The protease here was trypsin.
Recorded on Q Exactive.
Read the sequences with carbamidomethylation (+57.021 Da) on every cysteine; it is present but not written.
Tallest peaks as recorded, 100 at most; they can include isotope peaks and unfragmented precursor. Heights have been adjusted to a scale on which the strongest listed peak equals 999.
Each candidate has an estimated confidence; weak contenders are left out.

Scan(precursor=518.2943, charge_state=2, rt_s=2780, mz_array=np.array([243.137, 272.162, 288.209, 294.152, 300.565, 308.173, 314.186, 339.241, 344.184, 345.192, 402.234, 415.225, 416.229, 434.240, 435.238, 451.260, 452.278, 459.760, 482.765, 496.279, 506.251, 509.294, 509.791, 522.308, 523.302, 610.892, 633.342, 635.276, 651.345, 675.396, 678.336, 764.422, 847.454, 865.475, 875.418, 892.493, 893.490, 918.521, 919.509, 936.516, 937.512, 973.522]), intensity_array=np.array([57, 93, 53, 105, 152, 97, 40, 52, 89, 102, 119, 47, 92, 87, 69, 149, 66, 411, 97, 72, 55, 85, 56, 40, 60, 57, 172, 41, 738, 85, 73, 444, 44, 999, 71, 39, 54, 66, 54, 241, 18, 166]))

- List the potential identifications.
  #1 VATLEAYLR: confident

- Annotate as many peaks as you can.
  865.475: y7, 651.345: y5, 764.422: y6, 459.760: y8-H2O 2+, 936.516: y8, 633.342: y5-H2O, 451.260: y3, 272.162: b3, 344.184: int(TLE), 434.240: y3-NH3, 509.294: p-H2O 2+, 496.279: b5-H2O, 918.521: y8-H2O, 509.791: p-H2O 2+ 13C, 847.454: y7-H2O, 522.308: y4, 937.512: y8 13C

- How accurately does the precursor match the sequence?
  With a calculated m/z of 518.2953, the error comes to -1.9 ppm.